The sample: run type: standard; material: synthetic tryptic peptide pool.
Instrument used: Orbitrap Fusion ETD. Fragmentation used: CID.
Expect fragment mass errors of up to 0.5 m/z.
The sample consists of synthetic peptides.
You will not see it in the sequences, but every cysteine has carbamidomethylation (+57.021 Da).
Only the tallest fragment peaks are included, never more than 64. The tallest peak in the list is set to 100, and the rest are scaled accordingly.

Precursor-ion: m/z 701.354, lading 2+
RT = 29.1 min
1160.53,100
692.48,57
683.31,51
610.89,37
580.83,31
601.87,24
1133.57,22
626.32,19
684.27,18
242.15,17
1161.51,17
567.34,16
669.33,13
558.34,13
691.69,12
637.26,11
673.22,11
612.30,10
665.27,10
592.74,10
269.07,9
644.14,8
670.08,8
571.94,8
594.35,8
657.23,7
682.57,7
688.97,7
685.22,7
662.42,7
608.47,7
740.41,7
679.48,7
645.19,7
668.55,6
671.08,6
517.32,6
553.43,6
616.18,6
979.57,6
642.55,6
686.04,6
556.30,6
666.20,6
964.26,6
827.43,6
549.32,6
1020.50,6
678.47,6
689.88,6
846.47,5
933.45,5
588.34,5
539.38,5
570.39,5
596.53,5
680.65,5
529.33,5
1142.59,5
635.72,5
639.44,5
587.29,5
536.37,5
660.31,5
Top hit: LQPVHSPSSSLSY (confidence 0.99)
Modifications: none | Monoisotopic mass: 1400.6936 Da | Intensity explained: 49% | Bonds covered: 8 of 12 | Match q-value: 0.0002 | Peptide ends: one end was not made by the enzyme
Peak labels: {"242.15": "b(2)", "269.07": "y(2)", "556.30": "y(5)", "558.34": "b(5)-NH3", "567.34": "b(11)^2", "571.94": "y(11)-H2O^2", "580.83": "y(11)^2", "610.89": "b(12)^2", "662.42": "b(6)", "692.48": "p-H2O^2", "740.41": "y(7)", "827.43": "y(8)", "846.47": "b(8)", "933.45": "b(9)", "1020.50": "b(10)", "1133.57": "b(11)", "1142.59": "y(11)-H2O", "1160.53": "y(11)", "1161.51": "y(11) iso1"}